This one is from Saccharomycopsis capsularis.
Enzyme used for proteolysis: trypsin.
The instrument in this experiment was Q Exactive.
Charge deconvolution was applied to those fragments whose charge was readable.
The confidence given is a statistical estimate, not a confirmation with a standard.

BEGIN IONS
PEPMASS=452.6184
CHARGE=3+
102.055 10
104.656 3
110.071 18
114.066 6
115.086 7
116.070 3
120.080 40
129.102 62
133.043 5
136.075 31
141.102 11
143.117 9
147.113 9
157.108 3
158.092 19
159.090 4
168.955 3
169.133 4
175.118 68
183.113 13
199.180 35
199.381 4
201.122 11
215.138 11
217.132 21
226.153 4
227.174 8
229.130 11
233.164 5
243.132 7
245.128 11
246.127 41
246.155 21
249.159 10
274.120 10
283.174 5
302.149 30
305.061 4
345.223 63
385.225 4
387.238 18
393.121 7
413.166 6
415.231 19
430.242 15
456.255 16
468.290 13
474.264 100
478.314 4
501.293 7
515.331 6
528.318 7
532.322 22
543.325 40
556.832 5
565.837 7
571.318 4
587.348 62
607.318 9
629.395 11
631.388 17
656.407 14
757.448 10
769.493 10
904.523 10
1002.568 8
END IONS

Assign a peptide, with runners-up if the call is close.
LIKPFGILEVAR (prob. 0.99)

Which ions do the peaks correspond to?
474.264 -> y4, 175.118 -> y1, 345.223 -> y3, 587.348 -> y5, 120.080 -> imm(F), 199.180 -> a2, 302.149 -> internal-PFG, 217.132 -> internal-PF-CO, 246.155 -> y2, 158.092 -> y1-NH3, 415.231 -> internal-PFGI, 456.255 -> y4-H2O, 430.242 -> internal-KPFG, 656.407 -> b6, 245.128 -> internal-PF, 215.138 -> internal-LE-CO, 229.130 -> y2-NH3, 102.055 -> imm(E), 904.523 -> y8, 757.448 -> y7, 769.493 -> b7, 227.174 -> b2, 528.318 -> internal-PFGIL, 243.132 -> internal-LE, 501.293 -> y9++, 226.153 -> internal-KP, 169.133 -> b3-H2O++, 157.108 -> y1-H2O

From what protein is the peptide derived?
Acetolactate synthase regulatory subunit (DASC09_028510, A0AAV5QLK4, Saccharomycopsis crataegensis), residues 254 to 265.